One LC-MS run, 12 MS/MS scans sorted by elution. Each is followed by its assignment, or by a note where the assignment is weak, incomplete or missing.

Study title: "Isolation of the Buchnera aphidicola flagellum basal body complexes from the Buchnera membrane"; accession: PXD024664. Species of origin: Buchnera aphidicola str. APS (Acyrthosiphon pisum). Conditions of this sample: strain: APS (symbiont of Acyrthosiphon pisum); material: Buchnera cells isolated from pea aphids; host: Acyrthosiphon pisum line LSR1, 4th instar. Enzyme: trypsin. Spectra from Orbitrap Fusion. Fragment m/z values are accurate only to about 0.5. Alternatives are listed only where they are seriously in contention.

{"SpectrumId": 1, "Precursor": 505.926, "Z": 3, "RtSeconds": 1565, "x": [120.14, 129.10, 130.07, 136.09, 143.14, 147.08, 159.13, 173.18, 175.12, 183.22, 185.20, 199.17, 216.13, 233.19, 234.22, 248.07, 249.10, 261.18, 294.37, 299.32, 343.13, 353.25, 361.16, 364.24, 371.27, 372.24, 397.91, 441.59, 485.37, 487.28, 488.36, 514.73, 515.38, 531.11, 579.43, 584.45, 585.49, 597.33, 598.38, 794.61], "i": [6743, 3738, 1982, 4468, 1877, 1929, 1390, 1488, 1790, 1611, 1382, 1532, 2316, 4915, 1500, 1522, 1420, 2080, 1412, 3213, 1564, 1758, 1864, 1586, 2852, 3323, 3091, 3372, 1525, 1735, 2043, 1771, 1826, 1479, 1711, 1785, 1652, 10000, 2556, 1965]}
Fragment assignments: 120.14 [immonium F], 129.10 [y1-H2O], 147.08 [y1], 216.13 [y2-H2O], 233.19 [a2], 261.18 [b2], 299.32 [y8³⁺ or y5²⁺], 353.25 [y3-H2O], 371.27 [y3], 597.33 [y5], 598.38 [y5 iso1]
Peptide call: FIC(+57.02)SIANIPEHSK 90%
Share of listed intensity explained: 43%
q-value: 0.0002

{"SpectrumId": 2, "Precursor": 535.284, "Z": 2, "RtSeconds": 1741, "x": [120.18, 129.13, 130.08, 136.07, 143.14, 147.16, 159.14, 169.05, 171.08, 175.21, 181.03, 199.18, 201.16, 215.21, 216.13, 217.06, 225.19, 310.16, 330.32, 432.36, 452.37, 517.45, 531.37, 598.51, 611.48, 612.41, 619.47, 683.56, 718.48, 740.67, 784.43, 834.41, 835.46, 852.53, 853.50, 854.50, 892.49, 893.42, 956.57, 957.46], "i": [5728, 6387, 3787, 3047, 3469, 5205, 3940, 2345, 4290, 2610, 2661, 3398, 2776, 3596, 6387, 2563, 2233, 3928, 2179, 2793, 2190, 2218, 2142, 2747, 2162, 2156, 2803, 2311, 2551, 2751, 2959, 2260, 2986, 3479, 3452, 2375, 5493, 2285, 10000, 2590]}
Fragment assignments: 129.13 [y1-H2O], 136.07 [immonium Y], 143.14 [a2], 147.16 [y1], 171.08 [b2], 310.16 [y2], 784.43 [y6], 956.57 [y8], 957.46 [y8 iso1]
Peptide call: IGDTLM(+15.99)LYK 99%
Share of listed intensity explained: 31%
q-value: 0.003

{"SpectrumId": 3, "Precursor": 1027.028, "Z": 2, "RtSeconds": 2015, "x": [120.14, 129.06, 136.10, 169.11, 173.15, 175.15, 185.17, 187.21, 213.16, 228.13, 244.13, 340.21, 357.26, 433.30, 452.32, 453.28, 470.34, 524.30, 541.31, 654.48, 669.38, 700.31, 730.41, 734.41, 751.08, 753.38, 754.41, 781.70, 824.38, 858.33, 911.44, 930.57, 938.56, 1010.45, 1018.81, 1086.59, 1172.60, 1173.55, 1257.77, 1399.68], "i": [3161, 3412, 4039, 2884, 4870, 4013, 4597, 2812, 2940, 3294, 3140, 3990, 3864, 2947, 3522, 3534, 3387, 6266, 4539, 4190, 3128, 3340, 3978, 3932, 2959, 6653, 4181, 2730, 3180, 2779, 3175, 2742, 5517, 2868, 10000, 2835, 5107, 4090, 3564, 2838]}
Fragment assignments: 187.21 [y2-NH3], 228.13 [b2], 340.21 [b3-NH3], 357.26 [b3], 433.30 [y5], 452.32 [b4-H2O], 453.28 [b4-NH3], 470.34 [b4], 524.30 [b5-NH3], 541.31 [b5], 654.48 [b6], 700.31 [y14²⁺], 730.41 [y7], 930.57 [y9], 938.56 [b9], 1172.60 [y12], 1173.55 [y12 iso1], 1399.68 [y14]
Peptide call: QVELALNIGANSLC(+57.02)HGATGK 99%
Share of listed intensity explained: 45%
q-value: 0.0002

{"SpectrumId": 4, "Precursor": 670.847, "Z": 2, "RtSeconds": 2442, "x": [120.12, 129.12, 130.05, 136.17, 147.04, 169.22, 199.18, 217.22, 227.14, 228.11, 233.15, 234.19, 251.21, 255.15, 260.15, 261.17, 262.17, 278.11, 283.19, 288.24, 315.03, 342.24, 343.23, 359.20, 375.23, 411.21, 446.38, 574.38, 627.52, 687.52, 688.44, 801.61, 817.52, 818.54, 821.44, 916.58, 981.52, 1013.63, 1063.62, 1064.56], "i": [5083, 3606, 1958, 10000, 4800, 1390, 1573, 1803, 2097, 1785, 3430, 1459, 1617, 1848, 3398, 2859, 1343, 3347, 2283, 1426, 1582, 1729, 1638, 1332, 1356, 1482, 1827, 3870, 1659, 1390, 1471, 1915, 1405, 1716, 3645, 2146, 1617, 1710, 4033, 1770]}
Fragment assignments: 120.12 [immonium F], 129.12 [y1-H2O], 147.04 [y1], 260.15 [y2 or b2-H2O], 278.11 [b2], 574.38 [y5], 687.52 [y6], 801.61 [y7], 916.58 [y8], 1063.62 [y9], 1064.56 [y9 iso1]
Peptide call: YNFDNISNIIK 99%
Share of listed intensity explained: 37%
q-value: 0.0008

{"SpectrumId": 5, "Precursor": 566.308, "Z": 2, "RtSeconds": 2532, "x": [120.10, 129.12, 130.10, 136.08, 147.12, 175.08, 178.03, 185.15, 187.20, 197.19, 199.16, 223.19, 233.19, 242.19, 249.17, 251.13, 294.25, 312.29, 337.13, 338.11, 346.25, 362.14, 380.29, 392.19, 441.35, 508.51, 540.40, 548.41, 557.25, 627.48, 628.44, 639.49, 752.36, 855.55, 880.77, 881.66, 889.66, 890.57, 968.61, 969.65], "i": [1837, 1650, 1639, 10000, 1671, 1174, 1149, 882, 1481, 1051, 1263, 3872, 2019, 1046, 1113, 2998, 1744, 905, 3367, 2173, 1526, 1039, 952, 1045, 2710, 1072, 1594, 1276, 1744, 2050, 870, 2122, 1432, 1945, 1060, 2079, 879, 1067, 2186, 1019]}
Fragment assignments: 120.10 [immonium F], 129.12 [y1-H2O], 147.12 [y1], 223.19 [a2], 233.19 [b2-H2O], 251.13 [b2], 294.25 [y2], 362.14 [b3-H2O], 380.29 [b3], 441.35 [y3], 540.40 [y4], 557.25 [precursor-H2O²⁺], 639.49 [y5], 881.66 [y7], 968.61 [y8], 969.65 [y8 iso1]
Peptide call: YSEIVVFFK 99%
Share of listed intensity explained: 43%
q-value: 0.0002

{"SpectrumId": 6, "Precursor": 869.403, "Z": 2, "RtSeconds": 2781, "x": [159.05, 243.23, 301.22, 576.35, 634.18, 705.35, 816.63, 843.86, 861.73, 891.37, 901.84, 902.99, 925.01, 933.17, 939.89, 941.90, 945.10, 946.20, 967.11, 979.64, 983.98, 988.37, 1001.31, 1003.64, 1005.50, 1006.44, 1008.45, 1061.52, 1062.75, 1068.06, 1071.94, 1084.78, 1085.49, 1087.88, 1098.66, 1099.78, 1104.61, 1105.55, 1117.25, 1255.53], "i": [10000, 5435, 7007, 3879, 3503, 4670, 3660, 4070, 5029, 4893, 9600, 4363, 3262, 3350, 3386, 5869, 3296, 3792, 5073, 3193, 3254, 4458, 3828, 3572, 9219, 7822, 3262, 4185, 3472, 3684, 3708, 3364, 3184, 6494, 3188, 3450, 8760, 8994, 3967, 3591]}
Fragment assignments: 159.05 [immonium W], 576.35 [y5], 705.35 [y6], 891.37 [y7], 1005.50 [y8], 1104.61 [y9]
Peptide call: SFWNVVNWEEASNR 90%
Share of listed intensity explained: 21%
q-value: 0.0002

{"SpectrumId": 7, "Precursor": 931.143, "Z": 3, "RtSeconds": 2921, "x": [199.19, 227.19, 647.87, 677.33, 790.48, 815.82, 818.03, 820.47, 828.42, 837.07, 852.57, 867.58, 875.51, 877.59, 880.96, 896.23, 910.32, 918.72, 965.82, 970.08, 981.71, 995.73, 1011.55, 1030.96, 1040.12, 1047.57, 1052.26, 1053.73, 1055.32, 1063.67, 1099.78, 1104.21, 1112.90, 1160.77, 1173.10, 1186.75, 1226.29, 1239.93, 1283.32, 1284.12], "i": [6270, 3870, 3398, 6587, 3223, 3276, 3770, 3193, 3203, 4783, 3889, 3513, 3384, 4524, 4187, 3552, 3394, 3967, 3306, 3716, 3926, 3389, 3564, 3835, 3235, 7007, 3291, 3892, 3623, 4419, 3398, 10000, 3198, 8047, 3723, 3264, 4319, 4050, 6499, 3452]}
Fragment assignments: 199.19 [a2], 227.19 [b2], 677.33 [y5], 790.48 [y6], 877.59 [y7], 1063.67 [y8], 1104.21 [y18²⁺], 1160.77 [y19²⁺], 1239.93 [y21²⁺], 1283.32 [y22²⁺]
Peptide call: LLSSALNDNDIDSIKEWSLPIYER 90%
Share of listed intensity explained: 34%
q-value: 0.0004

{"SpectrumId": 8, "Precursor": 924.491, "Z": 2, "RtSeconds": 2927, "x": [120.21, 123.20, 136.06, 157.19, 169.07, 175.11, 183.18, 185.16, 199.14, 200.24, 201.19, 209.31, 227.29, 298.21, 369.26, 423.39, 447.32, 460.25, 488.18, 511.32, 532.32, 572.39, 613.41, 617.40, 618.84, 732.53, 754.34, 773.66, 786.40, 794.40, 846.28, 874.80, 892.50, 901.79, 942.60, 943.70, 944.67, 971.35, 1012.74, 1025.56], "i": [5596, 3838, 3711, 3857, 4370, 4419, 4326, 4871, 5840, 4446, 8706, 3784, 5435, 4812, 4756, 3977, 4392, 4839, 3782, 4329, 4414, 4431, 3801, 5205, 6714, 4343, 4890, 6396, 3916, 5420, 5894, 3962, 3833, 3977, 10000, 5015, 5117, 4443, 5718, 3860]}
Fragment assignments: 120.21 [immonium F], 175.11 [y1], 199.14 [a2], 227.29 [b2], 298.21 [b3], 369.26 [y3-H2O], 617.40 [y5], 732.53 [y6], 942.60 [y8], 943.70 [y8 iso1]
Peptide call: LIAFAENM(+15.99)PIDVMLVR 90%
Share of listed intensity explained: 28%
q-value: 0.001

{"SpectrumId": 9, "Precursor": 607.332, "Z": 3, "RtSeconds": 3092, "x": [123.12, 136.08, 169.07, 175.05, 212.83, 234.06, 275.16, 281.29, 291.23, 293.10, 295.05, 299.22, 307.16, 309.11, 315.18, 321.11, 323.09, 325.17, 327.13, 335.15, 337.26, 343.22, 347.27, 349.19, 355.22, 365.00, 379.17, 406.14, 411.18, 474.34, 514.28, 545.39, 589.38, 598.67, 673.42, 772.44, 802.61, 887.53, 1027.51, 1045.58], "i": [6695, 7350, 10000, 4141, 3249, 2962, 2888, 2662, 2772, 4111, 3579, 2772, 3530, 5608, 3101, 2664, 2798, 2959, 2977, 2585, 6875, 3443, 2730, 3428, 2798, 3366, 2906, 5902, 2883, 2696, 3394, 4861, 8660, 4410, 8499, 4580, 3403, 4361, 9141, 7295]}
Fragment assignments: 136.08 [immonium Y], 169.07 [b2-H2O], 234.06 [y2], 337.26 [y6²⁺], 347.27 [y3], 673.42 [y6], 802.61 [y7]
Peptide call: VSLNDIYNVEVNIISK 90%
Share of listed intensity explained: 24%
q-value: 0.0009

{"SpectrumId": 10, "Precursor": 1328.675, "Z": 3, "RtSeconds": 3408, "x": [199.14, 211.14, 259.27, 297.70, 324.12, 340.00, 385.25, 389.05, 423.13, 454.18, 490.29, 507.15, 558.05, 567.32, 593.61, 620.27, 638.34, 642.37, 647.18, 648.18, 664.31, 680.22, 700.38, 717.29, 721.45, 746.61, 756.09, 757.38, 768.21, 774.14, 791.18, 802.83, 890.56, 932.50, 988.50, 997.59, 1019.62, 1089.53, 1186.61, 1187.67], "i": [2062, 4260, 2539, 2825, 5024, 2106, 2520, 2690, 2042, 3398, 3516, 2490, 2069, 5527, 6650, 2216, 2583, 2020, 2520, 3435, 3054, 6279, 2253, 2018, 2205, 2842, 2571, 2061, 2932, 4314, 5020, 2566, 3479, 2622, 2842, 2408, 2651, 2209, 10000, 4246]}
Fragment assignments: 389.05 [b4-H2O], 507.15 [a5], 620.27 [a6], 648.18 [b6], 700.38 [y6], 988.50 [b9-NH3], 1089.53 [y10], 1186.61 [y11], 1187.67 [y11 iso1]
Peptide call: DGSFQLDQNGQLVTNSGFPIIPEINIPSNSTNINIAR 60%

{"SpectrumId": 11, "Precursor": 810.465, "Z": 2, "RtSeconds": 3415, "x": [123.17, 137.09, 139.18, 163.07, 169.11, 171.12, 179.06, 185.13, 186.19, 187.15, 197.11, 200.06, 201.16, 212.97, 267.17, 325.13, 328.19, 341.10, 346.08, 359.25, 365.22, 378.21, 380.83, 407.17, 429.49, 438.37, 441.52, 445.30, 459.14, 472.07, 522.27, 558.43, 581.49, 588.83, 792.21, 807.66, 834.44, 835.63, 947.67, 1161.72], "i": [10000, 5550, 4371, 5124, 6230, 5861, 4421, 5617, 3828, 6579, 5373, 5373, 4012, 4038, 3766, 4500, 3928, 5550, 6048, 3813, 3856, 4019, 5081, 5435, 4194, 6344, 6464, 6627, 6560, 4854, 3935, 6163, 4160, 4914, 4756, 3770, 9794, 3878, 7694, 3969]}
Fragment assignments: 187.15 [a2], 197.11 [b2-H2O], 445.30 [y4], 459.14 [b4], 558.43 [y5], 581.49 [y10²⁺], 834.44 [y7], 835.63 [y7 iso1], 947.67 [y8], 1161.72 [y10]
Peptide call: ITDETLIYLLNLAK 90%
Share of listed intensity explained: 29%
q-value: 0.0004

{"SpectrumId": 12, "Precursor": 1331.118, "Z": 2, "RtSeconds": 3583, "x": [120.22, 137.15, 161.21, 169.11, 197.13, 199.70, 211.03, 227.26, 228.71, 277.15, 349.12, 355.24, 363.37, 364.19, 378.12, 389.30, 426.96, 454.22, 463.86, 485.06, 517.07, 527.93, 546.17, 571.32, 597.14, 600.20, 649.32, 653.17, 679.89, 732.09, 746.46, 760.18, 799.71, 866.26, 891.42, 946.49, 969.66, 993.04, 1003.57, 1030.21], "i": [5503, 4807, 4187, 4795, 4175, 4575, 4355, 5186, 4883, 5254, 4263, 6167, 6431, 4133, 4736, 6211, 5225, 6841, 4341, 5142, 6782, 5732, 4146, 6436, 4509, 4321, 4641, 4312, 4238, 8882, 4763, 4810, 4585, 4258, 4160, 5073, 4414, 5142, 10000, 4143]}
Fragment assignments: 120.22 [immonium F], 169.11 [b2-H2O], 389.30 [y3], 546.17 [b5-H2O], 746.46 [y6], 946.49 [y8], 993.04 [y17²⁺], 1003.57 [y9]
Peptide call: GEFDDLPEQAFYM(+15.99)VGSIEEVIEK 60%